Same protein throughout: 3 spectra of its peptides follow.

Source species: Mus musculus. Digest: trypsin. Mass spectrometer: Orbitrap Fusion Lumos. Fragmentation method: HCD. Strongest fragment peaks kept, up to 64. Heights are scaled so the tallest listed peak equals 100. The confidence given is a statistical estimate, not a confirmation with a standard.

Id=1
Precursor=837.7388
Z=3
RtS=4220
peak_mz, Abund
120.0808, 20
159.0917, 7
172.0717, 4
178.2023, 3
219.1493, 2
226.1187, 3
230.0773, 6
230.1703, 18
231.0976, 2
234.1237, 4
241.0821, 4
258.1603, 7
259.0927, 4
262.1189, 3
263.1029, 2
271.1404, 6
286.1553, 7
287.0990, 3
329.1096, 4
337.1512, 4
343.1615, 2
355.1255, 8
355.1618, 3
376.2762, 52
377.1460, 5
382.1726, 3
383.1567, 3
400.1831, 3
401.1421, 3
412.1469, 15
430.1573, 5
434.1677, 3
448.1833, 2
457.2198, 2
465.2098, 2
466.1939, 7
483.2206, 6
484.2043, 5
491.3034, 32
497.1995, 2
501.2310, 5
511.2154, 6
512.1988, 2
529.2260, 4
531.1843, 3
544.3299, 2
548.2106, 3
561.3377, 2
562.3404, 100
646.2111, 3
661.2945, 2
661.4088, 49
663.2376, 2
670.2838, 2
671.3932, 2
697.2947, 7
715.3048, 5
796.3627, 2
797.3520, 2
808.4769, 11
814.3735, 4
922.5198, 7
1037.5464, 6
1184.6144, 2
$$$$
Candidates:
1. EENGVWVLNDGNFDNFVADK[+229.1629] 99%
Peak identities: F immonium = 120.0808, W immonium = 159.0917, internal NG = 172.0717, internal ND = 230.0773, intact tag = 230.1703, a2 = 231.0976, internal NF-CO = 234.1237, b2-H2O = 241.0821, internal VW-CO = 258.1603, b2 = 259.0927, internal NF = 262.1189, internal FD = 263.1029, internal NGV = 271.1404, internal VW = 286.1553, internal NDG = 287.0990, internal LND = 343.1615, b3-H2O = 355.1255, y1 = 376.2762, internal NFD = 377.1460, internal ENGV = 400.1831, internal NDGN = 401.1421, b4-H2O = 412.1469, b4 = 430.1573, internal DGNF = 434.1677, internal NGVW = 457.2198, y2 = 491.3034, a5 = 501.2310, b5-H2O = 511.2154, b5-NH3 = 512.1988, b5 = 529.2260, y3-H2O = 544.3299, y3 = 562.3404, y4 = 661.4088, b6-H2O = 697.2947, b6 = 715.3048, b7-H2O = 796.3627, b7-NH3 = 797.3520, y5 = 808.4769, b7 = 814.3735, y6 = 922.5198, y7 = 1037.5464, y8 = 1184.6144

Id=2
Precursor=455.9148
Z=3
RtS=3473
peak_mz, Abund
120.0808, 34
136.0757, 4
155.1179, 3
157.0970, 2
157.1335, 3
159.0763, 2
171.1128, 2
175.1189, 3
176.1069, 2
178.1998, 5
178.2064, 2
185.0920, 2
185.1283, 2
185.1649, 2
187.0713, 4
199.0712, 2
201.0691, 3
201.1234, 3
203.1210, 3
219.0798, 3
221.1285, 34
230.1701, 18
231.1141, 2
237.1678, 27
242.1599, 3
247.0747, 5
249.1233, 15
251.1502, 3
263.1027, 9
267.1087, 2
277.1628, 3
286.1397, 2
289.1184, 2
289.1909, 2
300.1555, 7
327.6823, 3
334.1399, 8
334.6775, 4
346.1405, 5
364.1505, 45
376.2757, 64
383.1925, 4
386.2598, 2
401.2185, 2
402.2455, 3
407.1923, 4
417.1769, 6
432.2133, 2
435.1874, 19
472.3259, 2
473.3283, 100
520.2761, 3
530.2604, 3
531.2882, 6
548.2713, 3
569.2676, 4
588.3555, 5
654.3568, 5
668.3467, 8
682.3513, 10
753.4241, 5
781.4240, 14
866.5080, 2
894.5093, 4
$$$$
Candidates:
1. TFDAIVMDPK[+229.1629] 99%
Peak identities: F immonium = 120.0808, internal AI-CO = 157.1335, internal DA-CO = 159.0763, internal AI = 185.1283, internal DA = 187.0713, internal MD-CO = 219.0798, a2 = 221.1285, intact tag = 230.1701, b2-H2O = 231.1141, y2²⁺ = 237.1678, internal MD = 247.0747, b2 = 249.1233, internal FD = 263.1027, internal DAI = 300.1555, internal FDA = 334.1399, b3-H2O = 346.1405, b3 = 364.1505, y1 = 376.2757, y5-NH3²⁺ = 401.2185, a4 = 407.1923, b4-H2O = 417.1769, b4 = 435.1874, y2 = 473.3283, a5 = 520.2761, b5-H2O = 530.2604, b5 = 548.2713, y3 = 588.3555

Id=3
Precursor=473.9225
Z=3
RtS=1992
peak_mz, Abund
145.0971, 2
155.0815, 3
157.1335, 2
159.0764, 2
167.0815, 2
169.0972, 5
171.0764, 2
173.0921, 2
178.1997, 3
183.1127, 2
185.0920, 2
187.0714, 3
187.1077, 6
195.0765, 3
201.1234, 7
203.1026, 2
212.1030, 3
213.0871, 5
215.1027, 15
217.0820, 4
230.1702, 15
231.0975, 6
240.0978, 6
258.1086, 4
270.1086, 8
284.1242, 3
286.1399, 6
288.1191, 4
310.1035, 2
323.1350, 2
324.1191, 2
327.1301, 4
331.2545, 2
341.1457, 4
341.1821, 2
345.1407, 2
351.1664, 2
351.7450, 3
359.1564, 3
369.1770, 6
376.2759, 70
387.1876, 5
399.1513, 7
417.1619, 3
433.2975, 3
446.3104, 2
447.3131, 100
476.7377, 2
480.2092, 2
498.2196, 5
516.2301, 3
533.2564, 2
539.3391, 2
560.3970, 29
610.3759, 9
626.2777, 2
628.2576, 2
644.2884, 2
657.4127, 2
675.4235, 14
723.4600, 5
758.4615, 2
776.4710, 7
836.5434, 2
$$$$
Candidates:
1. VDATEQTDLAK[+229.1629] 99%
Peak identities: internal AT-CO = 145.0971, internal AT-H2O = 155.0815, internal DA-CO = 159.0764, internal AT = 173.0921, internal DA = 187.0714, a2 = 187.1077, internal TE-CO = 203.1026, internal TE-H2O = 213.0871, b2 = 215.1027, internal TD = 217.0820, intact tag = 230.1702, internal TE = 231.0975, internal EQ-H2O = 240.0978, internal EQ = 258.1086, internal DAT-H2O = 270.1086, b3 = 286.1399, internal DAT = 288.1191, internal QTD-H2O = 327.1301, internal TEQ-H2O = 341.1457, internal QTD = 345.1407, internal TEQ = 359.1564, b4-H2O = 369.1770, y1 = 376.2759, b4 = 387.1876, internal DATE = 417.1619, y2 = 447.3131, b5-H2O = 498.2196, b5 = 516.2301, y3 = 560.3970, b6-H2O = 626.2777, b6 = 644.2884, y4-H2O = 657.4127, y4 = 675.4235, y5-H2O = 758.4615, y5 = 776.4710

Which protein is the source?
Protein disulfide-isomerase A4 (Pdia4, P08003).

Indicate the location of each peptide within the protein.
EENGVWVLNDGNFDNFVADK (53-72), VDATEQTDLAK (228-238), TFDAIVMDPK (527-536).

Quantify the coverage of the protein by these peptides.
Coverage: 41 of 638 residues, 6%.